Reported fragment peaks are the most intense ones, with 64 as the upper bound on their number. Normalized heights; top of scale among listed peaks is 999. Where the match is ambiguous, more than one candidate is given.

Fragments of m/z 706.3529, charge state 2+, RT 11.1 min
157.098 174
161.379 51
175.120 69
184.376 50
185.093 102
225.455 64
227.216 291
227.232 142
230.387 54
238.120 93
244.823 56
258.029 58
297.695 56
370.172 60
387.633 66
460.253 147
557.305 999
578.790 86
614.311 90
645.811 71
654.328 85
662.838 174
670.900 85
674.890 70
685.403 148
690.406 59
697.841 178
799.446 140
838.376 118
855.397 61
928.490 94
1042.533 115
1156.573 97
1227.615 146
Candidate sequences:
- SPANNENKPPTSR (very strong)
Modified residues: none | Formula: C57H94N20O22 | Calculated mass: 1410.6852 Da | Bond coverage: 10 of 12 | Protein: Zgc:55673 protein (lsm14b, A8E580) | Organism: Danio rerio | Neutral mass: 1410.691 Da | Cleavage: one end was not made by the enzyme | Order not shown by the fragments: P10-S12
Fragment assignments: 557.305 [y5+] | 697.841 [precursor-NH3++] | 157.098 [a2+] | 662.838 [y12++] | 685.403 [y6+] | 460.253 [y4+] | 1227.615 [y11+] | 799.446 [y7+] | 838.376 [b8-NH3+] | 1042.533 [y9+] | 185.093 [b2+] | 1156.573 [y10+] | 928.490 [y8+] | 238.120 [b3-H2O+] | 614.311 [y11++] | 578.790 [y10++] | 654.328 [y12-NH3++] | 175.120 [y1+] | 855.397 [b8+] | 370.172 [b4+]

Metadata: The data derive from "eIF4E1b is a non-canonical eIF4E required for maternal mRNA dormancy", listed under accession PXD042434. In terms of species, the sample is from Danio rerio. Cleavage enzyme: trypsin. Fragment ions were generated by HCD.